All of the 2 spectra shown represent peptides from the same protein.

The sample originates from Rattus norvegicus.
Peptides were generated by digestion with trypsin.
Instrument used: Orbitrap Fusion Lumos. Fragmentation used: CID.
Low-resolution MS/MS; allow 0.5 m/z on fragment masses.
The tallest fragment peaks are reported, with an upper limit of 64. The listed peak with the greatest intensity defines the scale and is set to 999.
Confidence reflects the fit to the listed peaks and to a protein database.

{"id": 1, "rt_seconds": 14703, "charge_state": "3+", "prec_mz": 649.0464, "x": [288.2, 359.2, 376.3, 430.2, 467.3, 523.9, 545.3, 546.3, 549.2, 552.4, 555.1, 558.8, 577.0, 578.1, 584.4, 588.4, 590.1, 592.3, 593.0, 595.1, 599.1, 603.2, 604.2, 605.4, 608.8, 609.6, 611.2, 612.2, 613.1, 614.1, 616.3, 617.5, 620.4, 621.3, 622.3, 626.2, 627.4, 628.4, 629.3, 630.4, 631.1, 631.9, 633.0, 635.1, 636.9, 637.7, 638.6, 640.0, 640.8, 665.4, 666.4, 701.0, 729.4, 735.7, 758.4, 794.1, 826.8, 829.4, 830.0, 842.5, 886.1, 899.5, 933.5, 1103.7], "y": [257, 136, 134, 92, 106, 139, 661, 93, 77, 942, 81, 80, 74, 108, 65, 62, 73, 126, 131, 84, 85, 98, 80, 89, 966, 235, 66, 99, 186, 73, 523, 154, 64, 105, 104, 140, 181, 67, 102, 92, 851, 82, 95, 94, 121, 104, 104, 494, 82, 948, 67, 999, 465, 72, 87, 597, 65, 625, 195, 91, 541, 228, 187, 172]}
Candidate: (tmt)-GGLSFLELGIIADAAIR
Assignment confidence: 0.99
Assignments:
mz,ion
288.2,y2
359.2,y3
430.2,y4
523.9,b8^2
545.3,y5
546.3,y5 13C
552.4,b9^2
608.8,b10^2
616.3,y6
665.4,b11^2
701.0,b12^2
729.4,y7
758.4,b13^2
794.1,b14^2
829.4,b15^2
842.5,y8
886.1,b16^2
899.5,y9
933.5,b7
1103.7,b9

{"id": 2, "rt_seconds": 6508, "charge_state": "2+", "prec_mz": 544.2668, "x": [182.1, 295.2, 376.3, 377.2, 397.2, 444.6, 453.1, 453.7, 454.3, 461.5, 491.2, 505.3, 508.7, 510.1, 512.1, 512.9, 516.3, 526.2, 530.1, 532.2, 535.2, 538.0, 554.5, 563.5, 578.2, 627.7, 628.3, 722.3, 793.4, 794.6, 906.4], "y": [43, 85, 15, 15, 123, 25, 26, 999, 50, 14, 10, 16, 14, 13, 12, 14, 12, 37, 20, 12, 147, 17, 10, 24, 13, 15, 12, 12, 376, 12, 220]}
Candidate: (tmt)-M(ox)GGSSGALY
Assignment confidence: 0.99
Assignments:
mz,ion
182.1,y1
295.2,y2
535.2,precursor-H2O^2
578.2,b4
722.3,b6
793.4,b7
906.4,b8

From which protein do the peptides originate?
Triokinase/FMN cyclase (Tkfc, Q4KLZ6).

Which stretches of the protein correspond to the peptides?
GGLSFLELGIIADAAIR (270-286), MGGSSGALY (443-451).

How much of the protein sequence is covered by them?
4% of the protein: 26 of 578 residues.